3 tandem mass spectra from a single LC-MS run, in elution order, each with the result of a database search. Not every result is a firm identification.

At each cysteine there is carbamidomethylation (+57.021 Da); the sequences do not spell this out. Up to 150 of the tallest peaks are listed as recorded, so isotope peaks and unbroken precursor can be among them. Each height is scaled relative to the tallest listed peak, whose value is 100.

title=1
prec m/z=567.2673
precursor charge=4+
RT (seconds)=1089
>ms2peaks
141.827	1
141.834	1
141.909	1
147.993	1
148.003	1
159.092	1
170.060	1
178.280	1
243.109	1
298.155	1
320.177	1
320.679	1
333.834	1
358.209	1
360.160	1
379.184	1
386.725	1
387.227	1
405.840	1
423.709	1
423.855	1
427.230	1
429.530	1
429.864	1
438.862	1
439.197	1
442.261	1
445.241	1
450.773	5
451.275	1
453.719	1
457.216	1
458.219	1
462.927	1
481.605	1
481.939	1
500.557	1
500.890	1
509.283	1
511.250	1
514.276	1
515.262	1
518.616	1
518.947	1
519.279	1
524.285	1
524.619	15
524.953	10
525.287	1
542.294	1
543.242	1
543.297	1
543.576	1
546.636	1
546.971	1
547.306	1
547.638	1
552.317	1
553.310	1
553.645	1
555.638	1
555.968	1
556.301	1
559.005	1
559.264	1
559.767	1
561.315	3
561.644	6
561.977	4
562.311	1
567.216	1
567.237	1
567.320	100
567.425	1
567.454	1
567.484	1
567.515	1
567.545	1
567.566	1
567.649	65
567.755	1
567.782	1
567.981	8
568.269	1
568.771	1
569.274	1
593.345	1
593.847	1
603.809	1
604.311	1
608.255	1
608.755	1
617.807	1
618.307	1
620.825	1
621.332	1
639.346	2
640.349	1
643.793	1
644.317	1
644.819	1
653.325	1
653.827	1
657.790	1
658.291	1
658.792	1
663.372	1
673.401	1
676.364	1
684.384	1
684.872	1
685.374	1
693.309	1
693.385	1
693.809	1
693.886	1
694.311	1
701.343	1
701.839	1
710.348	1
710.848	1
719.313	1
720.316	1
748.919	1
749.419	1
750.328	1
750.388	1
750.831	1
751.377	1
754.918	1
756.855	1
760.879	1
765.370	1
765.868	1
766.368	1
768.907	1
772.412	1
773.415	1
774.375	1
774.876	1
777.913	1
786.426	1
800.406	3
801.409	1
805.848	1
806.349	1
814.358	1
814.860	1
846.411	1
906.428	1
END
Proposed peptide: NRADHRSS[Phospho]PNVANQPPSPGGK
Est. probability: 70%
Next best: NRADHRS[Phospho]SPNVANQPPSPGGK (15%)
Interpreted peaks (best match):
y_7^2	320.18
y_7^2 isotope	320.68
y_4	358.21
b_10^3	405.84
y_5-18	427.23
b_11^3	438.86
b_11^3 isotope	439.20
y_5	445.24
b_8-98^2	453.72
b_4	457.22
b_4 isotope	458.22
b_13^3	500.56
b_13^3 isotope	500.89
y_6-18	524.29
y_6	542.29
b_14^3	543.24
y_6 isotope	543.30
b_14^3 isotope	543.58
b_10-98^2	559.26
b_10-98^2 isotope	559.77
b_10^2	608.26
b_10^2 isotope	608.76
y_7-18	621.33
y_7	639.35
y_7 isotope	640.35
b_12-98^2	644.32
b_12-98^2 isotope	644.82
b_11^2	657.79
b_11^2 isotope	658.29
b_11^2 2nd isotope	658.79
b_12^2	693.31
b_12^2 isotope	693.81
b_12^2 2nd isotope	694.31
b_13-98^2	701.34
b_13-98^2 isotope	701.84
b_13^2	750.33
b_13^2 isotope	750.83
b_14-98^2	765.37
b_14-98^2 isotope	765.87
b_14-98^2 2nd isotope	766.37
b_14-17^2	805.85
b_14-17^2 isotope	806.35
b_14^2	814.36
b_14^2 isotope	814.86
b_8-98	906.43

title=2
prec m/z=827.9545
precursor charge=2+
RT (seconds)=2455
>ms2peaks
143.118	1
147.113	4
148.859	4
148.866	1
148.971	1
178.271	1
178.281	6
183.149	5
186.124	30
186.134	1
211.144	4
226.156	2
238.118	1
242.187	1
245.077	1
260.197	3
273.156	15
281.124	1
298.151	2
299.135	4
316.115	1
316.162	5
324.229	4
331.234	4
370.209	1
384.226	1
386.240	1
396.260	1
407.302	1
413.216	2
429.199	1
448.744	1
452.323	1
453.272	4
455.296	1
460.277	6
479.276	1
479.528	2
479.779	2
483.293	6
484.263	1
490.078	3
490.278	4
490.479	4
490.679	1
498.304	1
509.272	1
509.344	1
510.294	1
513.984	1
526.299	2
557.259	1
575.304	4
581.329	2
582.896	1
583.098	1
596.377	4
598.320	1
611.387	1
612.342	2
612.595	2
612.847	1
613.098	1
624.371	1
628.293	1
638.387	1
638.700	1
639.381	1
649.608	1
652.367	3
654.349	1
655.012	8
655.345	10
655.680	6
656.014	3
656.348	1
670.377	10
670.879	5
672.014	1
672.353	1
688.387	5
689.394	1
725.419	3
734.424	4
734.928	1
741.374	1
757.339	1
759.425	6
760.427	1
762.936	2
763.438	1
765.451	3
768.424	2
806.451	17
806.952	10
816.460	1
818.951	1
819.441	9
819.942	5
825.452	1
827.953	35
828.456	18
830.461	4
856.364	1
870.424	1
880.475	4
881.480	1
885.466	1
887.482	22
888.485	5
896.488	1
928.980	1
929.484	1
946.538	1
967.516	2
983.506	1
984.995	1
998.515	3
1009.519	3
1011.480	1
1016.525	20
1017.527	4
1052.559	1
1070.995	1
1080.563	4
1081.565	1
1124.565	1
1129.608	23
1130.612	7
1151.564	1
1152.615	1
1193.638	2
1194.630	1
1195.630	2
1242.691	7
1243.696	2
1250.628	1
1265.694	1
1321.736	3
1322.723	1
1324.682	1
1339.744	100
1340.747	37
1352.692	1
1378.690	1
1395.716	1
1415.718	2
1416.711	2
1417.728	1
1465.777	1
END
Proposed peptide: [Carbamyl]-SGKPILEGAALDEALK
Est. probability: 85%
Next best: another sequence or form (15%)
Calculated monoisotopic mass: 1653.8938 Da
Share of listed intensity explained: 71%
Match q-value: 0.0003
Interpreted peaks:
y_1	147.11
PI-28 internal	183.15
GK internal	186.12
PI internal	211.14
KP internal	226.16
y_2-18	242.19
DE internal	245.08
y_2	260.20
b_3-18	298.15
b_3-17	299.14
DEA internal	316.12
b_3	316.16
PIL internal	324.23
y_3	331.23
GKPI internal	396.26
b_4	413.22
ALDE internal	429.20
b_9^2	448.74
KPIL internal	452.32
PILE internal	453.27
y_4	460.28
b_10^2	484.26
a_5	498.30
b_5-17	509.27
PILEG internal	510.29
b_5	526.30
y_5	575.30
PILEGA internal	581.33
b_12^2	598.32
a_6	611.39
b_6	639.38
y_13^2	670.38
y_13^2 isotope	670.88
y_6	688.39
y_6 isotope	689.39
y_14-18^2	725.42
y_14^2	734.42
y_14^2 isotope	734.93
y_7	759.43
y_7 isotope	760.43
y_15^2	762.94
y_15^2 isotope	763.44
b_7	768.42
p-18^2	818.95
p-17^2	819.44
p-17^2 isotope	819.94
b_8	825.45
p^2	827.95
p^2 isotope	828.46
y_8	830.46
y_9	887.48
y_9 isotope	888.49
b_9	896.49
b_10	967.52
y_10-18	998.52
y_10	1016.53
y_10 isotope	1017.53
y_11	1129.61
y_11 isotope	1130.61
b_12	1195.63
y_12	1242.69
y_12 isotope	1243.70
y_13-18	1321.74
y_13-17	1322.72
b_13	1324.68
y_13	1339.74
y_13 isotope	1340.75
b_14-17	1378.69
b_14	1395.72

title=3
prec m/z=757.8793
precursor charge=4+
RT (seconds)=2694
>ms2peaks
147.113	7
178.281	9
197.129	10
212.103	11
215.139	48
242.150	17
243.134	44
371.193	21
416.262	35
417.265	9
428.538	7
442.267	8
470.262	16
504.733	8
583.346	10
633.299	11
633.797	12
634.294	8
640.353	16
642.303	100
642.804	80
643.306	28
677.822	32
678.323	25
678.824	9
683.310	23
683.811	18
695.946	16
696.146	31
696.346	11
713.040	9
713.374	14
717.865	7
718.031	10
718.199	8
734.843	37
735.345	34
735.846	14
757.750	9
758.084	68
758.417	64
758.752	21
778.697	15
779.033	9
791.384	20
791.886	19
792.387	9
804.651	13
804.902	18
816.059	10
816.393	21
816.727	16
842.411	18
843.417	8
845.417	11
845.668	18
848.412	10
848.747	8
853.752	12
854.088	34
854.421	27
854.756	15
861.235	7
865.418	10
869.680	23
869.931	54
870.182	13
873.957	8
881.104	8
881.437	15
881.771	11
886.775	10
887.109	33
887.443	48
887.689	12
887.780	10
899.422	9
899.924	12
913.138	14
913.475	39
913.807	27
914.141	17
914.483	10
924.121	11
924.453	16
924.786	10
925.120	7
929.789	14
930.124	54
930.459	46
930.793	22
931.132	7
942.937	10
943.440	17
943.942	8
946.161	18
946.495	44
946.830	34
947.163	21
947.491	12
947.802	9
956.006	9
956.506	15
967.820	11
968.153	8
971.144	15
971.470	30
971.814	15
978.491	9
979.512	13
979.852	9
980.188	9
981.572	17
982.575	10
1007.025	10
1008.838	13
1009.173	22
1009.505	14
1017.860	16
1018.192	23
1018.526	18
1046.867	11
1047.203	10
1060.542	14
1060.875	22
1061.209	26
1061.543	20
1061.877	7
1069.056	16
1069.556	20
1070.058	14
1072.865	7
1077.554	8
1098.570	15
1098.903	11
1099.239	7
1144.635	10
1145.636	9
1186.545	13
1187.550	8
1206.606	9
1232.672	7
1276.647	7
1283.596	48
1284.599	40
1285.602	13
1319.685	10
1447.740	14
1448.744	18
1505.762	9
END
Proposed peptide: GAIEVLIREYSSELNAPSQESDSHP[Oxidation]RK
Est. probability: 65%
Next best: GAIEVLIREYSSELNAPSQESDSH[Oxidation]PRK (5%); another sequence or form (30%)
Interpreted peaks (best match):
y_1	147.11
b_3	242.15
b_4	371.19
y_3	416.26
y_3 isotope	417.27
y_11^3	428.54
a_5	442.27
b_5	470.26
b_6	583.35
y_11-18^2	633.30
y_11-18^2 isotope	633.80
y_11-18^2 2nd isotope	634.29
y_5	640.35
y_11^2	642.30
y_11^2 isotope	642.80
y_11^2 2nd isotope	643.31
y_12^2	677.82
y_12^2 isotope	678.32
y_12^2 2nd isotope	678.82
y_18^3	683.31
y_13^2	734.84
y_13^2 isotope	735.35
y_13^2 2nd isotope	735.85
y_14^2	791.38
y_14^2 isotope	791.89
y_14^2 2nd isotope	792.39
y_21^3	816.06
y_21^3 isotope	816.39
y_21^3 2nd isotope	816.73
y_7	842.41
y_7 isotope	843.42
y_22^3	853.75
y_22^3 isotope	854.09
y_22^3 2nd isotope	854.42
y_22^3 3rd isotope	854.76
y_23^3	886.78
y_16^2	899.42
y_16^2 isotope	899.92
b_17-17^2	913.48
y_24^3	929.79
y_17^2	942.94
y_17^2 isotope	943.44
y_17^2 2nd isotope	943.94
b_9	981.57
b_9 isotope	982.58
b_10	1144.64
b_10 isotope	1145.64
y_10	1186.55
y_10 isotope	1187.55
y_11	1283.60
y_11 isotope	1284.60
y_11 2nd isotope	1285.60
b_13	1447.74
b_13 isotope	1448.74

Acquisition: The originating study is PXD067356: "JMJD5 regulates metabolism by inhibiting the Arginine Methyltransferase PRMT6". The study's record names Homo sapiens and Mus musculus. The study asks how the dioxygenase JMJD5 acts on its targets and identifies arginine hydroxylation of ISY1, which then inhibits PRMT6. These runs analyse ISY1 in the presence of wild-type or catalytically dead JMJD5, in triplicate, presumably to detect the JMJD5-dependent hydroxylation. PAC digest on HILIC beads (KingFisher) with trypsin; nanoLC on 25 cm Aurora C18 column, 70 min gradient; Orbitrap Fusion Lumos, DIA mode (45 windows). Sample conditions: genotype: JMJD5 catalytically dead mutant. The digestion used trypsin. Mass spectrometer: Orbitrap Fusion Lumos. Fragmentation method: HCD.